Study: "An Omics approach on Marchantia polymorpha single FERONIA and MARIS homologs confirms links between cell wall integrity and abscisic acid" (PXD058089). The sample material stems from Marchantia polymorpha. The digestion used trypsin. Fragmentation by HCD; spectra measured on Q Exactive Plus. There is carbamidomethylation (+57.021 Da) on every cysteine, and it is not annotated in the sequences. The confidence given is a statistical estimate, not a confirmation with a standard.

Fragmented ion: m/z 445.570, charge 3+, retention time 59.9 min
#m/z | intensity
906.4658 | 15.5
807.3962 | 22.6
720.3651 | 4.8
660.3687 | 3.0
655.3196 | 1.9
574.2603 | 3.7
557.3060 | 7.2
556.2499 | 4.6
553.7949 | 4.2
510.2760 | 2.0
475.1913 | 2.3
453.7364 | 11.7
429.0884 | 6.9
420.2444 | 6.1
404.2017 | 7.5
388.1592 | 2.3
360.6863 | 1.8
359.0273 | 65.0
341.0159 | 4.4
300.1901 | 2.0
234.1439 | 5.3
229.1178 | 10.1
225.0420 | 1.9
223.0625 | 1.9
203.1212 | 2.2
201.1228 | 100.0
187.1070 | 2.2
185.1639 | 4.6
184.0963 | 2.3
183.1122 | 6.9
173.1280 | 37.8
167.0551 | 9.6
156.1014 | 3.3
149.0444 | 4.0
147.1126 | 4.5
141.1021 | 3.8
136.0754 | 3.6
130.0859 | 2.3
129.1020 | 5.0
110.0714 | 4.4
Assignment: DLSLVSYHSVSK, probability 99%
Modified residues: none; Elemental formula: C59H95N15O20; Intensity explained: 58%; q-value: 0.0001; Species: Marchantia polymorpha
Identified fragments: 110.0714 = imm H, 129.1020 = y1-18, 130.0859 = y1-17, 136.0754 = imm Y, 147.1126 = y1, 187.1070 = internal VS, 201.1228 = a2, 229.1178 = b2, 234.1439 = y2, 300.1901 = internal SLV, 360.6863 = y6^2, 388.1592 = internal SYH, 404.2017 = y7^2, 420.2444 = y4, 453.7364 = y8^2, 475.1913 = internal SYHS, 510.2760 = y9^2, 553.7949 = y10^2, 557.3060 = y5, 720.3651 = y6, 807.3962 = y7, 906.4658 = y8